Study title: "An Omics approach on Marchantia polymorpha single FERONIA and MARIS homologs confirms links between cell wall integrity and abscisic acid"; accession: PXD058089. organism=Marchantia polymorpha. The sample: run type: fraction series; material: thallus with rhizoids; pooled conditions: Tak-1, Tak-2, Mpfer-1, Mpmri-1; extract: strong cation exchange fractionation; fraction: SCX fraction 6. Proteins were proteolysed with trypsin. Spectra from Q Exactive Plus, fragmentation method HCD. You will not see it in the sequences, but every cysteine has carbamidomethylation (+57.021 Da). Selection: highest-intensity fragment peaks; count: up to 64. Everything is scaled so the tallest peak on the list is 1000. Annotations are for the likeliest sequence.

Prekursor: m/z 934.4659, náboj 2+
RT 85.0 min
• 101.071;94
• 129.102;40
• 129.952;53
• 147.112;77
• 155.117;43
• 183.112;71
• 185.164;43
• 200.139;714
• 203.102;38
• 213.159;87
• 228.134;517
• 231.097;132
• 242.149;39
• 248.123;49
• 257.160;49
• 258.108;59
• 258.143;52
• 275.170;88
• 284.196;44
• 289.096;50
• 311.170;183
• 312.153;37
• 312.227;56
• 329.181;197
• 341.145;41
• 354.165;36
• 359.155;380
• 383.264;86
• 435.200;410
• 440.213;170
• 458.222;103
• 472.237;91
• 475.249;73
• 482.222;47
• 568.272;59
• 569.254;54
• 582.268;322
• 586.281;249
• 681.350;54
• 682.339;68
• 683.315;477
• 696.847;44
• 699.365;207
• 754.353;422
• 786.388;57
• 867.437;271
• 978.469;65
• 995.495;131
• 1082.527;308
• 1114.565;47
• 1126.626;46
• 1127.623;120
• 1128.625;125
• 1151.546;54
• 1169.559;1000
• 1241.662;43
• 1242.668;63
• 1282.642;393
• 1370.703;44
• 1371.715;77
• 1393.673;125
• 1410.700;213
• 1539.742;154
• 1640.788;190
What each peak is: 147.112 y1 +K | 275.170 y2 +Q | 435.200 y3 +C | 582.268 y4 +F | 683.315 y5 +T | 754.353 y6 +A | 867.437 y7 +L | 995.495 y8 +Q | 1082.527 y9 +S | 1169.559 y10 +S | 1282.642 y11 +I | 1410.700 y12 +Q | 1539.742 y13 +E | 1640.788 y14 +T | 228.134 b2 +NI | 329.181 b3 +T | 458.222 b4 +E | 586.281 b5 +Q | 699.365 b6 +I | 1114.565 b10 | 129.102 y1-H2O | 257.160 y2-H2O | 258.143 y2-NH3 | 978.469 y8-NH3 | 1151.546 y10-H2O | 1393.673 y12-NH3 | 696.847 y12-H2O(2+) | 311.170 b3-H2O | 312.153 b3-NH3 | 440.213 b4-H2O | 568.272 b5-H2O | 569.254 b5-NH3 | 681.350 b6-H2O | 682.339 b6-NH3 | 200.139 a2 | 203.102 int TE-CO | 231.097 int TE | 242.149 int QI | 258.108 int EQ | 289.096 int CQ | 341.145 int TEQ-H2O | 359.155 int TEQ | 472.237 int ITEQ | 101.071 imm(Q)
Hits:
1) NITEQISSQLATFCQK | confident, 99%
Formula: C79H130N22O28S; Calculated monoisotopic mass: 1866.9146 Da; Mass error: +1.4 ppm; Explained intensity: 87%; Cleavages seen: 14 of 15; Taxon: Marchantia polymorpha; Order taken from the database: N1-I2